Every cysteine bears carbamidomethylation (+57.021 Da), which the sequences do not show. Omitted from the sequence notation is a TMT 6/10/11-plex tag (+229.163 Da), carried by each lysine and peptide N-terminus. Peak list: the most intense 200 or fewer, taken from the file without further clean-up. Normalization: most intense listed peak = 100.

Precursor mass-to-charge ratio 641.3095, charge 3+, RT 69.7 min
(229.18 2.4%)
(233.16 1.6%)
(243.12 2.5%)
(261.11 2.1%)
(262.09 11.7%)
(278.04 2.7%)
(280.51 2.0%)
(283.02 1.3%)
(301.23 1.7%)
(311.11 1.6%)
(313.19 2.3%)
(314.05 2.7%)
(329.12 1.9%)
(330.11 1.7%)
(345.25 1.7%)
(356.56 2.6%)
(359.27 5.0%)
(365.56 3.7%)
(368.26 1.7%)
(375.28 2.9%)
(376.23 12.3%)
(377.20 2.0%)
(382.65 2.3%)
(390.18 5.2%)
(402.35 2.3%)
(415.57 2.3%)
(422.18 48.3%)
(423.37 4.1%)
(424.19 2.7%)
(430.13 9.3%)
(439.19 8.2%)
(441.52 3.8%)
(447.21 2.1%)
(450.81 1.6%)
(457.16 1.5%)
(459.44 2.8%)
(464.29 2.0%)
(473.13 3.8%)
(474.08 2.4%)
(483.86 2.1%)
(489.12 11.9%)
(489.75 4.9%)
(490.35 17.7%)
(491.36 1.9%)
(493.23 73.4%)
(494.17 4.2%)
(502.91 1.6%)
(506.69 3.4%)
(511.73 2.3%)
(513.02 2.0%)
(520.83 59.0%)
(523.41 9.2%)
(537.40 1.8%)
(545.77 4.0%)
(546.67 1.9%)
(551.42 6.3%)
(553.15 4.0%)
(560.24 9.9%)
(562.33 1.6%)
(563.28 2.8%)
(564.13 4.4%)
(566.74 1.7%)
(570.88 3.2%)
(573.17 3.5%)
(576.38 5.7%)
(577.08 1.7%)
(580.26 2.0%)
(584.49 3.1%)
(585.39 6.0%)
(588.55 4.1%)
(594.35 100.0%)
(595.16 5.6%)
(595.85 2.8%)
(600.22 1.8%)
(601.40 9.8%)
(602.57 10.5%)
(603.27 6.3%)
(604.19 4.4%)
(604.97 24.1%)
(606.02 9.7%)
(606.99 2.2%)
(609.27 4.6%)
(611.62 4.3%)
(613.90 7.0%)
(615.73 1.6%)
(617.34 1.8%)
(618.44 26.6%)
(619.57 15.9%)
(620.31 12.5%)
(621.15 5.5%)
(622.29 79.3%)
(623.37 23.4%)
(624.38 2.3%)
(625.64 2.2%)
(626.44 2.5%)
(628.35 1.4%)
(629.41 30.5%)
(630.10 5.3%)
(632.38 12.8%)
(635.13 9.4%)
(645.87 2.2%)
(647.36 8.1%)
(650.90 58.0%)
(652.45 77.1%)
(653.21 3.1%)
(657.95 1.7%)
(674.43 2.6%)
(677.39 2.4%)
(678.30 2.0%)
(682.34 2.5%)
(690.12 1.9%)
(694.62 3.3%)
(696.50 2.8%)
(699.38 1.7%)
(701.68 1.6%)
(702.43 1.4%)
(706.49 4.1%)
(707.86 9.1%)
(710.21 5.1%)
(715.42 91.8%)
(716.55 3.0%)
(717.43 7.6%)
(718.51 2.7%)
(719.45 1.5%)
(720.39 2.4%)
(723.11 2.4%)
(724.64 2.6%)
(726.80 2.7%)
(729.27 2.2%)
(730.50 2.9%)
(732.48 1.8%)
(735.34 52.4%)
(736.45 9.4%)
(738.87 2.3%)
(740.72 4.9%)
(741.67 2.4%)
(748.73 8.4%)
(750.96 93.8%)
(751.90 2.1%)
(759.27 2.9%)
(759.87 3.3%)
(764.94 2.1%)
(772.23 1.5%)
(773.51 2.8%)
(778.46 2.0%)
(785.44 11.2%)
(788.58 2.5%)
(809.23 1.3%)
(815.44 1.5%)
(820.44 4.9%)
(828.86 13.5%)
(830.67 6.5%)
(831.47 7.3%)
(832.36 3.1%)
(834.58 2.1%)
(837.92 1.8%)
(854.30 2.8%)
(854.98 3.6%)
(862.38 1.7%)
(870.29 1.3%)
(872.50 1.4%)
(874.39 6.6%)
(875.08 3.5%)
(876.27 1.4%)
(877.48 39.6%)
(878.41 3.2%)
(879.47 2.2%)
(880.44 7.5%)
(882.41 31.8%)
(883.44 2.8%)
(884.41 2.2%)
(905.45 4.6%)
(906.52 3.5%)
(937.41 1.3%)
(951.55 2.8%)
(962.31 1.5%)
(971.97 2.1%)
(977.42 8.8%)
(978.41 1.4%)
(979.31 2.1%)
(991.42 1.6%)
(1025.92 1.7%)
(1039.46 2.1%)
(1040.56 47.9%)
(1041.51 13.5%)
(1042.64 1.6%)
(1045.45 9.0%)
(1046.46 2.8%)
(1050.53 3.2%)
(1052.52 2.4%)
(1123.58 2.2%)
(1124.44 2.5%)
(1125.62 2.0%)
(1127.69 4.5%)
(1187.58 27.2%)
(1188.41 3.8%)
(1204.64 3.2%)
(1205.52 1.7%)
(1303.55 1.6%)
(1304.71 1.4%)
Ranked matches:
  TQTSTEYFLEACSR (confidence 99%)
Mods: only the fixed ones
Theoretical neutral mass: 1920.9090 Da
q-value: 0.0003
Source protein: Pleckstrin-2 (PLEK2, Q9NYT0)
Stretches of unproven order: T1-T3, T5-E6, S13-R14
What each peak is: 262.09 y2 | 422.18 y3 | 423.37 y3 M+1 | 439.19 b6++ | 493.23 y4 | 494.17 y4 M+1 | 520.83 b7++ | 523.41 y8++ | 560.24 b3 | 594.35 b8++ | 622.29 y5 | 623.37 y5 M+1 | 629.41 b4-H2O or y10-H2O++ | 647.36 b4 | 650.90 b9++ | 715.42 b10++ | 735.34 y6 | 736.45 y6 M+1 | 750.96 b11++ | 877.48 b6 | 878.41 b6 M+1 | 882.41 y7 | 883.44 y7 M+1 | 1040.56 b7 | 1041.51 b7 M+1 | 1045.45 y8 | 1046.46 y8 M+1 | 1187.58 b8 | 1188.41 b8 M+1

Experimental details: Species of origin: Homo sapiens. The sample: fraction: 17. Proteolytic enzyme: trypsin. Instrument: Orbitrap Fusion Lumos (fragmentation by CID). Expect fragment mass errors of up to 0.5 m/z.